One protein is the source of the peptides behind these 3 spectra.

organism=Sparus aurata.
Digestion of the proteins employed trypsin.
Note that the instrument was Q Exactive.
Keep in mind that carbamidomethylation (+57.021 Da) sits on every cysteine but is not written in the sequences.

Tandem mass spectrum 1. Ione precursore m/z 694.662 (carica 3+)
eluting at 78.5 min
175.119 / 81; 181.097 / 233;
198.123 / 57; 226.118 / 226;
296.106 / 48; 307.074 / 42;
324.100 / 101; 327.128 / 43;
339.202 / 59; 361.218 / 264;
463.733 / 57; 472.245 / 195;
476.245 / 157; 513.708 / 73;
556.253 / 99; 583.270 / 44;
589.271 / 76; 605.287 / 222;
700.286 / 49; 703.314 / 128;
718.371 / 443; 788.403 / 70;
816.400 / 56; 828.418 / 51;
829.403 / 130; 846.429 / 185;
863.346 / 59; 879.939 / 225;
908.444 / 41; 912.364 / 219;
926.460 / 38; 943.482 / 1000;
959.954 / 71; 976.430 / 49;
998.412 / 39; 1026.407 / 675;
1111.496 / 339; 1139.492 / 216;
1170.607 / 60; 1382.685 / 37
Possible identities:
#1 YCGYRPDNIPQLEDVSR (prob. 0.99)
Peak identities:
  943.482 y8
  1026.407 b8
  718.371 y6
  1111.496 a9
  361.218 y3
  226.118 int. PQ
  879.939 y15^2+
  605.287 y5
  912.364 b7
  1139.492 b9
  472.245 y8^2+
  846.429 y7
  476.245 y4
  829.403 y7-NH3
  324.100 b2
  175.119 y1
  513.708 b8^2+
  959.954 y16^2+
  1170.607 y10
  339.202 int. IPQ
  198.123 int. PQ-CO
  463.733 y8-NH3^2+
  828.418 y7-H2O
  700.286 b5
  296.106 a2
  583.270 int. PQLED
  327.128 int. PDN
  998.412 a8
  926.460 y8-NH3
  1382.685 y12

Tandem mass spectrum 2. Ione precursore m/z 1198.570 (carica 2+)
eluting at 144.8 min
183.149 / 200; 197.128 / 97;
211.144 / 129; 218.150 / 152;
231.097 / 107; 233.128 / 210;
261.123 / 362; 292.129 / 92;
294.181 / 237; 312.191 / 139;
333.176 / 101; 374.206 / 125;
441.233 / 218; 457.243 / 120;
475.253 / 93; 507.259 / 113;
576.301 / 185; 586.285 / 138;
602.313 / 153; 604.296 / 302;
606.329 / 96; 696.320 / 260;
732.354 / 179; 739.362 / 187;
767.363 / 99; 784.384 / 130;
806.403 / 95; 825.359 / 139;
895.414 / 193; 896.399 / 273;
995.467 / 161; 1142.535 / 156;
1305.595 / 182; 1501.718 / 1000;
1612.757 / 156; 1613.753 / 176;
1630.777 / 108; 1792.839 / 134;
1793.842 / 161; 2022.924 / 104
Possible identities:
#1 YPITEYQPVYFVAESFEDAK (prob. 0.99)
Peak identities:
  1501.718 y13
  261.123 b2
  604.296 b5
  896.399 y8
  696.320 y6
  294.181 int. PIT-H2O
  441.233 int. PITE
  233.128 a2
  183.149 int. PI-CO
  895.414 b7
  739.362 a6
  576.301 a5
  1305.595 y11
  732.354 int. PITEYQ
  1613.753 y14-NH3 M+1
  995.467 y9
  1793.842 y15 M+1
  1612.757 y14-NH3
  1142.535 y10
  218.150 y2
  312.191 int. PIT
  825.359 y7
  586.285 b5-H2O
  1792.839 y15
  211.144 int. PI
  374.206 b3
  457.243 b4-H2O
  507.259 int. PVYF
  231.097 int. TE
  2022.924 y17
  333.176 y3
  767.363 b6
  197.128 int. PV
  606.329 int. PVYFV
  475.253 b4
  292.129 int. YQ

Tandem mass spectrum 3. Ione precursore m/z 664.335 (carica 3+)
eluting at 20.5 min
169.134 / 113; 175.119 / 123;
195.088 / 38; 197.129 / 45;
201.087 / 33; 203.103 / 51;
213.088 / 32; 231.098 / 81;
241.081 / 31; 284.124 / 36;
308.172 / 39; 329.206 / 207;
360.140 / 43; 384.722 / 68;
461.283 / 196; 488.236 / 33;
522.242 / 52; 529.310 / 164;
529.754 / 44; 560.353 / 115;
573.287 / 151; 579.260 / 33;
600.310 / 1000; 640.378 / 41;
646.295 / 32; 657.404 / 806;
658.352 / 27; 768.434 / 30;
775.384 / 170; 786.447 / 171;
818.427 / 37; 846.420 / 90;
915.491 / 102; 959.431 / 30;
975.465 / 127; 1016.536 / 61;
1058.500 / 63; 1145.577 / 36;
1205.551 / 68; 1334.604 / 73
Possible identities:
#1 VNGNHGPVAETEEPVTGRK (prob. 0.99)
Peak identities:
  657.404 y6
  329.206 y6^2+
  461.283 y4
  786.447 y7
  775.384 b8
  573.287 y10^2+
  975.465 b10
  560.353 y5
  169.134 int. PV-CO
  915.491 y8
  846.420 b9
  231.098 int. ET
  1334.604 b13
  384.722 y7-H2O^2+
  1205.551 b12
  1058.500 b11-H2O
  1016.536 y9
  522.242 b5
  203.103 int. ET-CO
  197.129 int. PV
  529.754 b11-H2O^2+
  360.140 int. ETE
  640.378 y6-NH3
  195.088 int. HG
  818.427 a9
  1145.577 y10
  201.087 int. AE
  579.260 b6
  488.236 b10^2+
  213.088 int. ET-H2O
  768.434 y7-H2O
  658.352 y12^2+

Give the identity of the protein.
Phenylalanine-4-hydroxylase (PAH, A0A671WTF0).

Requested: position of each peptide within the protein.
VNGNHGPVAETEEPVTGRK (8-26), YCGYRPDNIPQLEDVSR (225-241), YPITEYQPVYFVAESFEDAK (386-405).

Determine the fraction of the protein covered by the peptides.
In residues: 56 of 489, or 11%.